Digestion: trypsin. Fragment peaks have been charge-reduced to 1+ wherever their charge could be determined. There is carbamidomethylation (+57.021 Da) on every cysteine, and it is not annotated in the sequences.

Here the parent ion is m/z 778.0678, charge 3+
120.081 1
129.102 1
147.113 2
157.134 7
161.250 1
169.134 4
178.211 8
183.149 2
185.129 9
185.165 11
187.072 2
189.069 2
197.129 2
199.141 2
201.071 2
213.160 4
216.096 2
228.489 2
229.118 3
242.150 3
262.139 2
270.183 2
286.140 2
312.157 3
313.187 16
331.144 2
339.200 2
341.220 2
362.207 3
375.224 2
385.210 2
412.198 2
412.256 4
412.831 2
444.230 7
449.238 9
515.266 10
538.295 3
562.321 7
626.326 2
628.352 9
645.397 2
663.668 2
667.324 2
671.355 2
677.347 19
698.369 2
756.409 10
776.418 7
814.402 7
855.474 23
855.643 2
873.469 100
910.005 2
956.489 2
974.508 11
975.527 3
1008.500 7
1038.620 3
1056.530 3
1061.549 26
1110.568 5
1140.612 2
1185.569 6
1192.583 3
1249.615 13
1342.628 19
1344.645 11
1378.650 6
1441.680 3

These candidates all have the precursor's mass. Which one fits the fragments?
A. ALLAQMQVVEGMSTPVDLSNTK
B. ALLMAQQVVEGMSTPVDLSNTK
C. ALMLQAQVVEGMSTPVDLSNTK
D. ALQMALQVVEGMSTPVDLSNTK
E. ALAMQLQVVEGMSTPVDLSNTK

Answer: D

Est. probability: 0.99
Annotation: 873.469 y8, 1061.549 y10, 855.474 b8, 677.347 y6, 313.187 b3, 1249.615 y12, 974.508 y9, 515.266 b5, 756.409 b7, 185.129 b2, 628.352 b6, 449.238 y4, 776.418 y7, 157.134 a2, 562.321 y5, 444.230 b4, 1378.650 y13, 169.134 internal PV-CO, 412.256 internal ALQV, 242.150 internal LQ, 229.118 internal VE, 312.157 internal PVD, 362.207 y3, 1192.583 y11, 147.113 y1, 331.144 internal QMA, 341.220 internal LQV, 1140.612 b11, 385.210 internal VVEG, 286.140 internal VEG, 216.096 internal NT, 197.129 internal PV, 187.072 internal EG, 189.069 internal GM, 129.102 y1-H2O